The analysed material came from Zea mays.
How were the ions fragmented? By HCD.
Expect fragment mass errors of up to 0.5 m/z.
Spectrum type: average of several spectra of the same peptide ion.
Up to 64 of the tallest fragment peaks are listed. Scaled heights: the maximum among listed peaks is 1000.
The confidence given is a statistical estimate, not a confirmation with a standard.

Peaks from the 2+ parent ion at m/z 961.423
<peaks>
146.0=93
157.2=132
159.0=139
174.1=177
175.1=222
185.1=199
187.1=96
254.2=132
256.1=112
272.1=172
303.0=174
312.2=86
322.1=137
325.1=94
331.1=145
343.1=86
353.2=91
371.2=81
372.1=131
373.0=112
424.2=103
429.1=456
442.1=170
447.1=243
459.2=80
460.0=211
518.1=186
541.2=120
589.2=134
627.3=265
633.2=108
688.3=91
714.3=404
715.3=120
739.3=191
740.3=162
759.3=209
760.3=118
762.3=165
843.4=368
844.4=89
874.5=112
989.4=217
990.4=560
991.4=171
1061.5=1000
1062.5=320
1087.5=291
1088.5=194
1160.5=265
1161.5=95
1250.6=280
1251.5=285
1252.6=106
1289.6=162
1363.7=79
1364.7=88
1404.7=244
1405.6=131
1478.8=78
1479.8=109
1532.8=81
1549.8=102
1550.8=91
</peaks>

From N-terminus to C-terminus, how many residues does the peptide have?
Residues: 17.

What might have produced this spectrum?
[+42.0106]-MESGADEVAFESPAHFR
How sure: confident, 99%

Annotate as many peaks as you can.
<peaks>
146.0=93 a1
157.2=132 ?
159.0=139 ?
174.1=177 b1
175.1=222 y1
185.1=199 ?
187.1=96 ?
254.2=132 ?
256.1=112 ?
272.1=172 ?
303.0=174 b2
312.2=86 ?
322.1=137 y2
325.1=94 ?
331.1=145 ?
343.1=86 ?
353.2=91 ?
371.2=81 ?
372.1=131 b3-H2O
373.0=112 ?
424.2=103 ?
429.1=456 b4-H2O
442.1=170 y3-NH3
447.1=243 b4
459.2=80 y3
460.0=211 ?
518.1=186 b5
541.2=120 ?
589.2=134 ?
627.3=265 y5
633.2=108 b6
688.3=91 ?
714.3=404 y6
715.3=120 y6 isotope
739.3=191 ?
740.3=162 ?
759.3=209 ?
760.3=118 ?
762.3=165 b7
843.4=368 y7
844.4=89 y7 isotope
874.5=112 ?
989.4=217 ?
990.4=560 y8
991.4=171 y8 isotope
1061.5=1000 y9
1062.5=320 y9 isotope
1087.5=291 ?
1088.5=194 ?
1160.5=265 y10
1161.5=95 y10 isotope
1250.6=280 ?
1251.5=285 ?
1252.6=106 ?
1289.6=162 y11
1363.7=79 ?
1364.7=88 ?
1404.7=244 y12
1405.6=131 y12 isotope
1478.8=78 ?
1479.8=109 ?
1532.8=81 y14
1549.8=102 ?
1550.8=91 ?
</peaks>

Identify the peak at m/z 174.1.
That peak, m/z 174.1, is b1: the first residue (M), charge 1+.